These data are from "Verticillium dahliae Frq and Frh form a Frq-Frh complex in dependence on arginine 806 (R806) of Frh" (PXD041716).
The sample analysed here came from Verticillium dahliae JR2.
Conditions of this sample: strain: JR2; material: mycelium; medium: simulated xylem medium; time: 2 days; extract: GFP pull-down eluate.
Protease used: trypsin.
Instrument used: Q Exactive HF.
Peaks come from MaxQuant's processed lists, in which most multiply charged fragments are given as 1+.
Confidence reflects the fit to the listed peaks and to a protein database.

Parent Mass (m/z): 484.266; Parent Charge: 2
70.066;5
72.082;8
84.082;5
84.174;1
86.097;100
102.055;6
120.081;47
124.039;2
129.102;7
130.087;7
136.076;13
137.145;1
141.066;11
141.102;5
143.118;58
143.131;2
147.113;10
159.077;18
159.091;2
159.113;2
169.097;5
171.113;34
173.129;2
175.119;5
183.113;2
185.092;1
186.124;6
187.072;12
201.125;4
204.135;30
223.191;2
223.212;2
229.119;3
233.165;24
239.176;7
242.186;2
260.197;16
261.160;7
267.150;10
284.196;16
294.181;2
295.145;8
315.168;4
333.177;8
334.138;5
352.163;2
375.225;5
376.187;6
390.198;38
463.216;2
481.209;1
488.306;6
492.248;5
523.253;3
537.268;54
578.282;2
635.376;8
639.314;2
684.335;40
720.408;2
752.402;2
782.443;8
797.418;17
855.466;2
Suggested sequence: GLLFFGE(cam)K, 0.75
Measured neutral mass: 966.517 Da
Peak annotations:
84.082	immonium K-NH3
86.097	immonium L/I
120.081	immonium F
129.102	y1-H2O
130.087	y1-NH3
143.118	a2
147.113	y1
171.113	b2
233.165	LF-CO internal
261.160	LF internal
267.150	FF-CO internal
284.196	b3
295.145	FF internal
315.168	y2-H2O
333.177	y2
352.163	FFG internal
390.198	y3
537.268	y4
684.335	y5
797.418	y6